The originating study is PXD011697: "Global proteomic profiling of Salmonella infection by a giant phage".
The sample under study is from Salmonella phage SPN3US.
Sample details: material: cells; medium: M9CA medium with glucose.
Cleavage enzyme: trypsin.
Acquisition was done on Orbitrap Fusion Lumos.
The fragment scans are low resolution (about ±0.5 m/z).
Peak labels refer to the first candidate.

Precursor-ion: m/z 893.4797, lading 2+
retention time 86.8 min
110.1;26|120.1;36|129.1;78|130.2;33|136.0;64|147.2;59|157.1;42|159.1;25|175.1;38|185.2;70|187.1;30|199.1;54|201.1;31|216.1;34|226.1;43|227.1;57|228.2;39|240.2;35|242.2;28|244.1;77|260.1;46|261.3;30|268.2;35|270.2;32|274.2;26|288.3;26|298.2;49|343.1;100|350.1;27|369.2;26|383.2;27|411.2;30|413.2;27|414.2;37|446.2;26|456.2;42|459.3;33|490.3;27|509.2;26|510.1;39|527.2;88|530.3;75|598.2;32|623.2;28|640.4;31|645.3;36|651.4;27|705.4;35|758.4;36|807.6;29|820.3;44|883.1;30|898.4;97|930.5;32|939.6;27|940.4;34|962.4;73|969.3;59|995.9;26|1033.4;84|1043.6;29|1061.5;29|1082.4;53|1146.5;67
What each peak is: y1 +R (175.1) | y2 +V (274.2) | y4 +GQ (459.3) | y5 +A (530.3) | y6 +D (645.3) | y7 +L (758.4) | y9 +GM[+15.9949] (962.4) | y10 +A (1033.4) | y11 +L (1146.5) | b2 +AI (185.2) | b3 +I (298.2) | b5 +ND (527.2) | b6 +I (640.4) | b5-H2O (509.2) | b6-NH3 (623.2) | a3 (270.2) | a2 or y1-H2O (157.1)
Proposed sequence: AIINDILAGM[+15.9949]LDAGQVR [0.99]
Chemical formula: C76H132N22O25S
Monoisotopic mass: 1784.9455 Da
Precursor error: -0.3 ppm
Intensity explained: 31%
Bond coverage: 12 of 16
Neutral mass: 1784.945 Da
Order taken from the database: A1-I2, N4-D5, G9-M10, G14-Q15